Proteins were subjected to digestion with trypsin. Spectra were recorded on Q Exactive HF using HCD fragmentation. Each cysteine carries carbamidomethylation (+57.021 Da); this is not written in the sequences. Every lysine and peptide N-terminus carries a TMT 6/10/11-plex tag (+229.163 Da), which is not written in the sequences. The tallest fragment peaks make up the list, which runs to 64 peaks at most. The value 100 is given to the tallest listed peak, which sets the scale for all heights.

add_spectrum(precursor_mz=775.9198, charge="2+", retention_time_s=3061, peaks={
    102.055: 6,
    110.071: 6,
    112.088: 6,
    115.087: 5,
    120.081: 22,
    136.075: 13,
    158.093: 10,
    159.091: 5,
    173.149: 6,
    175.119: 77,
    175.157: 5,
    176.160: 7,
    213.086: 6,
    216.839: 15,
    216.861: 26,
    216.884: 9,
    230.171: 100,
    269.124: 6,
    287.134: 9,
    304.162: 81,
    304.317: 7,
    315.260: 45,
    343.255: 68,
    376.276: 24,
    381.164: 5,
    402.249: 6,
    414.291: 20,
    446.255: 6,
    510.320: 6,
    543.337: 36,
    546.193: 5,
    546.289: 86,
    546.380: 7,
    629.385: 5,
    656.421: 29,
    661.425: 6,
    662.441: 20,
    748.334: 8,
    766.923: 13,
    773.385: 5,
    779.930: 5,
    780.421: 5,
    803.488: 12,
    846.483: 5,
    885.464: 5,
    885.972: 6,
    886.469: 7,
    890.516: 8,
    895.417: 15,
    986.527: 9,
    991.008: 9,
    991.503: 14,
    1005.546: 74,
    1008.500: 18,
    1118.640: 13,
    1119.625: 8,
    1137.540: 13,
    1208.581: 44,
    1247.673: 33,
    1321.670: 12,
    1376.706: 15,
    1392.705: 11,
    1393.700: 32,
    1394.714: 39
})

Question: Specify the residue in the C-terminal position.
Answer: Arginine (R)

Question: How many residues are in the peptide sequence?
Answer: The peptide has 11 residues.

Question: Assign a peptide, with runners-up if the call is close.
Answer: IAELFSDLEER [very strong]

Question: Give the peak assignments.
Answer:
| m/z | ion |
|---|---|
| 175.119 | y1 |
| 304.162 | y2 |
| 546.289 | y4 |
| 895.417 | y7 |
| 1008.500 | y8 |
| 1137.540 | y9 |
| 1208.581 | y10 |
| 343.255 | b1 |
| 414.291 | b2 |
| 543.337 | b3 |
| 656.421 | b4 |
| 803.488 | b5 |
| 890.516 | b6 |
| 1005.546 | b7 |
| 1118.640 | b8 |
| 1247.673 | b9 |
| 1376.706 | b10 |
| 158.093 | y1-NH3 |
| 287.134 | y2-NH3 |
| 315.260 | a1 |
| 102.055 | Imm-E |
| 112.088 | Imm-R-NH3 |
| 120.081 | Imm-F |
| 230.171 | whole tag |

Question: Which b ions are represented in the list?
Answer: b1, b2, b3, b4, b5, b6, b7, b8, b9 and b10.